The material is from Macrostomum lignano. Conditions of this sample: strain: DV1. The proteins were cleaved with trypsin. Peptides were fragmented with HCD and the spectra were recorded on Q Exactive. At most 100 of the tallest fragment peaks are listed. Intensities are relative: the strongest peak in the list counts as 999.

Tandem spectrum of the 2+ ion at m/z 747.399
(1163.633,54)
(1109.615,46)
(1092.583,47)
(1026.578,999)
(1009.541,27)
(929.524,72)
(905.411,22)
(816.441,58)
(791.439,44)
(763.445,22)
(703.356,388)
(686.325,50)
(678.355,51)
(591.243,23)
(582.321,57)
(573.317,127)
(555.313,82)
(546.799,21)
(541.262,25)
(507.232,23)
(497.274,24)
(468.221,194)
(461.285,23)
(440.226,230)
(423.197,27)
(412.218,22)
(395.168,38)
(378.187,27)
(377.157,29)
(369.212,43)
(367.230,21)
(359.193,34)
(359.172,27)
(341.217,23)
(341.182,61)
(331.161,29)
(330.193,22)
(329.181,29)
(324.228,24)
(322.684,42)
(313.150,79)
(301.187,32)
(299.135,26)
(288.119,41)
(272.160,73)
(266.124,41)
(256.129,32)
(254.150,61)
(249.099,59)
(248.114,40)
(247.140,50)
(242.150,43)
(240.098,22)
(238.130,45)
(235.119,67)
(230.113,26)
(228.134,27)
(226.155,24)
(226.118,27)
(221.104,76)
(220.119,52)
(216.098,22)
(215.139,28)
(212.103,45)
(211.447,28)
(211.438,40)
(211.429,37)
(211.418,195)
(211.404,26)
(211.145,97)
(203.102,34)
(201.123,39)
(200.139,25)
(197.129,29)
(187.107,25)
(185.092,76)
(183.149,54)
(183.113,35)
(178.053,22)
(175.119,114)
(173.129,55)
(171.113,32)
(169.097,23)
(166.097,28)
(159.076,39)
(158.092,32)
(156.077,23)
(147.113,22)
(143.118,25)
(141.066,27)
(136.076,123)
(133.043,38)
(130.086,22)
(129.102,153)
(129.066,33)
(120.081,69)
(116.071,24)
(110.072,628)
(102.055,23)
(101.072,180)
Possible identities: {"TTQHPLIPVTAC[Carbamidomethyl]R": 0.99}
Modifications: carbamidomethylation on C12 | Chemical formula: C64H108N20O19S | Share of listed intensity explained: 65% | Bonds covered: 8 of 12 | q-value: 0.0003 | Stretches of unproven order: P8-V9, T10-C12
Explained peaks: 101.07 -> imm(Q), 110.07 -> imm(H), 133.04 -> imm(C(cam)), 158.09 -> y1-NH3, 173.13 -> internal VT-CO, 175.12 -> y1, 183.11 -> internal VT-H2O, 183.15 -> internal PL-CO, 185.09 -> b2-H2O, 197.13 -> internal PV, 201.12 -> internal VT, 203.10 -> b2, 211.15 -> internal PL, 212.10 -> internal TQ-H2O, 230.11 -> internal TQ, 235.12 -> internal HP, 238.13 -> internal QH-CO, 254.15 -> internal VTA-H2O, 266.12 -> internal QH, 272.16 -> internal VTA, 313.15 -> b3-H2O, 324.23 -> internal PLI, 331.16 -> b3, 369.21 -> internal PVTA, 440.23 -> a4, 461.29 -> internal HPLI, 468.22 -> b4, 507.23 -> y4, 573.32 -> y10-H2O++, 582.32 -> y10++, 678.36 -> b6, 686.33 -> y6-NH3, 703.36 -> y6, 763.45 -> a7, 791.44 -> b7, 816.44 -> y7, 929.52 -> y8, 1009.54 -> y9-NH3, 1026.58 -> y9, 1163.63 -> y10